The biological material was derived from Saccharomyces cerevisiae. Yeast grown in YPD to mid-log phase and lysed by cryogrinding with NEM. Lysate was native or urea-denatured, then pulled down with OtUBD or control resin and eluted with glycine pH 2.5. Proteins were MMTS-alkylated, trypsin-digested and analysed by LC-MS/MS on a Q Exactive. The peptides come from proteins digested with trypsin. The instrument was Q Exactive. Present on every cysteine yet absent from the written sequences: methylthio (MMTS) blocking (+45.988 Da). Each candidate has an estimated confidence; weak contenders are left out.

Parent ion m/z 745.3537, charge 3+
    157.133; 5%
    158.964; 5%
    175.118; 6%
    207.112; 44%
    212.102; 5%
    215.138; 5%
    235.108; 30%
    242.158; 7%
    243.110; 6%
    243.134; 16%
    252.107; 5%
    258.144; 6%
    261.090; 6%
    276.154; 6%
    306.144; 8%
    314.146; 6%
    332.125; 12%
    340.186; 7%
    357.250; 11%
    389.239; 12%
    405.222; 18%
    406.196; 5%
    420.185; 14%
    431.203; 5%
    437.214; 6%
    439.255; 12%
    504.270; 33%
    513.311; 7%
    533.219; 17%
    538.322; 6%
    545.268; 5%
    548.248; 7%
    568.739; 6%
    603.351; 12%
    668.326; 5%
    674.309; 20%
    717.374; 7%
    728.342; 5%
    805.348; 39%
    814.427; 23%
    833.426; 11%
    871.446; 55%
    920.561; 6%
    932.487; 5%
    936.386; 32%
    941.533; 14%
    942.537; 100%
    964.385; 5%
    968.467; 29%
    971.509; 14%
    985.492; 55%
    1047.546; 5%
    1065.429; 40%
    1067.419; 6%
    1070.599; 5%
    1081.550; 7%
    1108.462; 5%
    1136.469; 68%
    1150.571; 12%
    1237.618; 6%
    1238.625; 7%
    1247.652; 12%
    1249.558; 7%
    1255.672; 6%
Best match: TASREEMMEALNGPNVDLEK, 99%
Modifications: none
Molecular formula: C91H152N26O35S2
Theoretical neutral mass: 2233.0355 Da
Explained intensity: 51%
Cleavages seen: 13 of 19
From protein: ATP-dependent permease PDR12 (PDR12, Q02785)
Residues: 815-834
Residues whose order the peaks leave open: T1-E5, N15-V16, E19-K20
Assignments: 1136.469 [b10], 871.446 [y8], 985.492 [y9], 1065.429 [b9], 805.348 [b7], 504.270 [y4], 936.386 [b8], 968.467 [y9-17], 814.427 [y7], 674.309 [b6], 533.219 [b9^2], 389.239 [y3], 332.125 [MEA internal], 717.374 [y6], 1249.558 [b11], 1081.550 [y10-17], 258.144 [y2-18], 568.739 [b10^2], 276.154 [y2], 261.090 [EM internal], 212.102 [PN internal], 545.268 [b5], 668.326 [PNVDLE internal]
Another precursor seems to contribute: IEYLNNEGSLPIK/2 at m/z 745.39, with 243.134 [b2], 357.250 [y3], 406.196 [b3], 971.509 [y9], 1247.652 [y11]